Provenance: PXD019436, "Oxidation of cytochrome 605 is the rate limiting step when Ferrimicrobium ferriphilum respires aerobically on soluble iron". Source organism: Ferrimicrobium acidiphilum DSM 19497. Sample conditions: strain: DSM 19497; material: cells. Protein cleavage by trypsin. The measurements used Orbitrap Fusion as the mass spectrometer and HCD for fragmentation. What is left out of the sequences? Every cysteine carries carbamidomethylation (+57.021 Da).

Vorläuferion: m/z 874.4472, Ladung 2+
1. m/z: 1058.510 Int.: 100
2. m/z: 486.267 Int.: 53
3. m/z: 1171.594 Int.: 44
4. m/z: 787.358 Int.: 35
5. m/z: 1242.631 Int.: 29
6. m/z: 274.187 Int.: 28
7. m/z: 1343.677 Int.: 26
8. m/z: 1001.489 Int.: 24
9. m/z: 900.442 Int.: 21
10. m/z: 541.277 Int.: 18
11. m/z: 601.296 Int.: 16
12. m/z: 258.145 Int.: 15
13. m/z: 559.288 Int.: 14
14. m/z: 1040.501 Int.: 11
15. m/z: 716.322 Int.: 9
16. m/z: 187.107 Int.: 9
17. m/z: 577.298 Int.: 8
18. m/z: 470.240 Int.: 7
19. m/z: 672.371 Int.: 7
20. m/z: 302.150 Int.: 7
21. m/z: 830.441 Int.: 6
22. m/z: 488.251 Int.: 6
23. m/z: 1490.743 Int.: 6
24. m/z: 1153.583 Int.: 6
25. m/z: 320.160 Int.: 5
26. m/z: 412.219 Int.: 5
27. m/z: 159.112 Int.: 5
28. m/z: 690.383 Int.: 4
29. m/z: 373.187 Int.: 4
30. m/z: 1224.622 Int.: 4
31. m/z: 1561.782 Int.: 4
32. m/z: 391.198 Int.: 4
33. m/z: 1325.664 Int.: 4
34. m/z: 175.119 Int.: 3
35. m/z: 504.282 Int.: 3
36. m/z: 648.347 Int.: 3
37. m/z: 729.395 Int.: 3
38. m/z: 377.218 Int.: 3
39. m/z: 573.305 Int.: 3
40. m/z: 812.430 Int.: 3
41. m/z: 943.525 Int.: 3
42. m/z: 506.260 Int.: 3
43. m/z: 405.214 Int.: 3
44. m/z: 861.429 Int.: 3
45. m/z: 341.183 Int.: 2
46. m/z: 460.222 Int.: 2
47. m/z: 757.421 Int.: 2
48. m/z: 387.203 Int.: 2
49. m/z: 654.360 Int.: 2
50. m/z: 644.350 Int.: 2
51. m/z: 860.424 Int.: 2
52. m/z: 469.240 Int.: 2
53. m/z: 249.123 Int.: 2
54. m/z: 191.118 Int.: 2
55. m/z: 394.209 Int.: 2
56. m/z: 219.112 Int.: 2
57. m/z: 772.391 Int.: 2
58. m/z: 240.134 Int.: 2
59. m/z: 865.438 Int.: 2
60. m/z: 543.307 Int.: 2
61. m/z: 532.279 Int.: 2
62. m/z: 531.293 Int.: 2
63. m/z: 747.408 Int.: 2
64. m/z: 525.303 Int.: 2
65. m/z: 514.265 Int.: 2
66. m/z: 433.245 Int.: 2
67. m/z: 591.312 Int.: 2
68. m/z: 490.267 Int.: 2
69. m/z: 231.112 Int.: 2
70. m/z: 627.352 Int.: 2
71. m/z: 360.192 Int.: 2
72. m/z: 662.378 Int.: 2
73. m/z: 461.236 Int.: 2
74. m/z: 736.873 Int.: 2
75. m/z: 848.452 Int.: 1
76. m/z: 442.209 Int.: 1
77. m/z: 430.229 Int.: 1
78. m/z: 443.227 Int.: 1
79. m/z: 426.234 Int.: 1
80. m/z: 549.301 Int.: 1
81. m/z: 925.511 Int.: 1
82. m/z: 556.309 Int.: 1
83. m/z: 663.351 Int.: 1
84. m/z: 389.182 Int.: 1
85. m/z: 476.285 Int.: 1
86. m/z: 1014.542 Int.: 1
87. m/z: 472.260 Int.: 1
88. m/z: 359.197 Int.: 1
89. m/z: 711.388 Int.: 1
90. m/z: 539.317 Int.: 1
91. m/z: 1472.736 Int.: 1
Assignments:
175.12: y1 +R
274.19: y2 +V
486.27: y4 +PD
601.30: y5 +D
716.32: y6 +D
787.36: y7 +A
900.44: y8 +I
1001.49: y9 +T
1058.51: y10 +G
1171.59: y11 +L
1242.63: y12 +A
1343.68: y13 +T
1490.74: y14 +F
1561.78: y15 +A
187.11: b2 +SV
258.15: b3 +A
405.21: b4 +F
506.26: b5 +T
577.30: b6 +A
690.38: b7 +L
747.41: b8 +G
848.45: b9 +T
469.24: y4-NH3
442.21: y8-NH3(2+)
1040.50: y10-H2O
1153.58: y11-H2O
1224.62: y12-H2O
1325.66: y13-H2O
1472.74: y14-H2O
736.87: y14-H2O(2+)
772.39: y15-H2O(2+)
240.13: b3-H2O
387.20: b4-H2O
488.25: b5-H2O
559.29: b6-H2O
672.37: b7-H2O
729.40: b8-H2O
830.44: b9-H2O
943.53: b10-H2O
159.11: a2
377.22: a4
549.30: a6
865.44: prec-H2O(2+)
191.12: int. AF-CO
219.11: int. AF
231.11: int. FT-H2O
249.12: int. FT
302.15: int. AFT-H2O
320.16: int. AFT
391.20: int. AFTA
433.25: int. FTAL
Peptide matches: {"SVAFTALGTIADDPDVR": 0.99}
Mods: none | Molecular formula: C76H122N20O27 | Mass error: +0.6 ppm | Matched intensity: 85% | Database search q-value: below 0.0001 | Protein's organism: Ferrimicrobium acidiphilum | Measured neutral mass: 1746.880 Da